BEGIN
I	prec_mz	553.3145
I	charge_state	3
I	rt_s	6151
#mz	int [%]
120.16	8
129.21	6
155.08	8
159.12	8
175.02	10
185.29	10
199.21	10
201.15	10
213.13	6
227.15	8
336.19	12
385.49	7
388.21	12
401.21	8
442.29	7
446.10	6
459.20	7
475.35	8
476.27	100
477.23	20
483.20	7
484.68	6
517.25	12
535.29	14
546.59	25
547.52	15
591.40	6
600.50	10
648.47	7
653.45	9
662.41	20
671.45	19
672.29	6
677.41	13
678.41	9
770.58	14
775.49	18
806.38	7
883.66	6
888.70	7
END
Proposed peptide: TGASALVAVLLADPGFR (high)
Modifications: none | Calculated mass: 1656.9199 Da | Mass error: +1.1 ppm | Share of listed intensity explained: 55% | Backbone bonds with an ion: 9 of 16 | Residues the ladder does not order: T1-G2, A3-A5, L6-V7, P14-R17
Interpreted peaks:
m/z 120.16: imm(F)
m/z 159.12: b2
m/z 336.19: b8^2+
m/z 388.21: b5
m/z 442.29: b10^2+
m/z 476.27: y4
m/z 477.23: y4 M+1
m/z 591.40: y5
m/z 600.50: b7
m/z 653.45: b8-H2O
m/z 662.41: y6
m/z 671.45: b8 or y13^2+
m/z 770.58: b9
m/z 775.49: y7
m/z 883.66: b10
m/z 888.70: y8

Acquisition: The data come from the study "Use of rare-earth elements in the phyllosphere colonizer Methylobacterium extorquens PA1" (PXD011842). The analysed material came from Methylorubrum extorquens PA1. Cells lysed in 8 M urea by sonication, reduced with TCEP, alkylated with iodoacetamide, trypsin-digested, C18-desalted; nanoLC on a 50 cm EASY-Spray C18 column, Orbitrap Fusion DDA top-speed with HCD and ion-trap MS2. Experimental condition: strain: PA1; material: bacterial cells. Proteolysis: trypsin. The mass spectrometer used was Orbitrap Fusion, with HCD as the fragmentation method. MS2 resolution: low (0.5 m/z tolerance).